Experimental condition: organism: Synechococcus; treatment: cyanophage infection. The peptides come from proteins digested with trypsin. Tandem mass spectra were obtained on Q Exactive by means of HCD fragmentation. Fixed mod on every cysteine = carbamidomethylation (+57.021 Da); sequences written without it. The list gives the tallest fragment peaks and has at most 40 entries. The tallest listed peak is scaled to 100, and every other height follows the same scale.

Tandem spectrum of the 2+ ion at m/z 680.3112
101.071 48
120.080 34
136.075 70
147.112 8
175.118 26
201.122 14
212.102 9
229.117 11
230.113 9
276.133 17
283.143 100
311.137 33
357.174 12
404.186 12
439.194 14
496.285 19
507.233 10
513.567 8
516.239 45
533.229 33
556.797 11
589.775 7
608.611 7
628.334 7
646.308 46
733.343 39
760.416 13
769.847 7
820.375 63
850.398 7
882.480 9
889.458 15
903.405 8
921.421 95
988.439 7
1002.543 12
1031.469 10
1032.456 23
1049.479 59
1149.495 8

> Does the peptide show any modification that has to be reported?
None to report.

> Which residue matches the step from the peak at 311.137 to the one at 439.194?
The spacing comes out at 128.057. That corresponds to glutamine (Q), residue mass 128.059.

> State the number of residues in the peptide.
11 residues long.

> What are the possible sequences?
YFQTSSIENDR (very high)

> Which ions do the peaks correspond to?
175.12 is y1; 404.19 is y3; 533.23 is y4; 646.31 is y5; 733.34 is y6; 820.38 is y7; 921.42 is y8; 1049.48 is y9; 311.14 is b2; 439.19 is b3; 903.41 is y8-H2O; 1031.47 is y9-H2O; 1032.46 is y9-NH3; 516.24 is y9-H2O++; 589.78 is y10-H2O++; 283.14 is a2; 201.12 is internal SI; 212.10 is internal QT-H2O; 230.11 is internal QT; 276.13 is internal FQ; 357.17 is internal IEN; 101.07 is immonium Q; 120.08 is immonium F; 136.08 is immonium Y

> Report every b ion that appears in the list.
b2 and b3.

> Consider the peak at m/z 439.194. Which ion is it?
The peak at m/z 439.194 is the ion b3, which here means the first 3 residues (YFQ), charge 1+.